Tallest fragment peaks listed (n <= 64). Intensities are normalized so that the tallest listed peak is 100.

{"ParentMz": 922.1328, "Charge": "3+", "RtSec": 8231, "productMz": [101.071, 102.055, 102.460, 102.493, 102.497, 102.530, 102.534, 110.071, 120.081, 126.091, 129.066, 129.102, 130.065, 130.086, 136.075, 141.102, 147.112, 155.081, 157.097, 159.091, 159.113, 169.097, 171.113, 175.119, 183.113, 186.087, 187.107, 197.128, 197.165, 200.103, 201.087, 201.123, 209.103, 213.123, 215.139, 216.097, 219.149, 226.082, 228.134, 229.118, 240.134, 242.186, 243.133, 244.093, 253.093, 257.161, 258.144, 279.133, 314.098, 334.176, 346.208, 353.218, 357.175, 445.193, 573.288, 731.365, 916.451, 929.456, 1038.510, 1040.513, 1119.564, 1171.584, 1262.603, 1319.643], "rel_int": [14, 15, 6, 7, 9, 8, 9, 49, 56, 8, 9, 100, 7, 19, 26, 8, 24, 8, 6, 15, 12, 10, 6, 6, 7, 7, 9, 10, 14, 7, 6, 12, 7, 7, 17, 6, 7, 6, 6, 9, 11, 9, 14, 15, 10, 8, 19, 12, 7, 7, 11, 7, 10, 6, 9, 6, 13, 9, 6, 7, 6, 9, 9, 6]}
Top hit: KLESDINELEIALDHANQANAEAQK, good, 90%
Calculated mass: 2763.3675 Da
Precursor mass error: +3.3 ppm
Share of listed intensity explained: 42%
Bonds covered: 7 of 24
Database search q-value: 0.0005
Measured neutral mass: 2763.377 Da
Fragment ions: y1 (147.112) | y3 (346.208) | y7 (731.365) | b2 (242.186) | b5 (573.288) | b8 (929.456) | b10 (1171.584) | y1-H2O (129.102) | y1-NH3 (130.086) | y2-H2O (257.161) | y2-NH3 (258.144) | b3-H2O (353.218) | parent-NH3+++ (916.451) | internal INE (357.175) | internal LESD (445.193) | Q immonium (101.071) | E immonium (102.055) | H immonium (110.071)

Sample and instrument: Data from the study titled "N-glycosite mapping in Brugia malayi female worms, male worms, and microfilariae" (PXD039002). Sampled organism(s): Brugia malayi. Experimental condition: material: microfilariae; time: microfilariae; treatment: PNGase F deglycosylation in 18O water; extract: total tryptic peptides (no enrichment). Enzymatic digestion was performed using trypsin. Fragmentation by HCD; spectra measured on Q Exactive.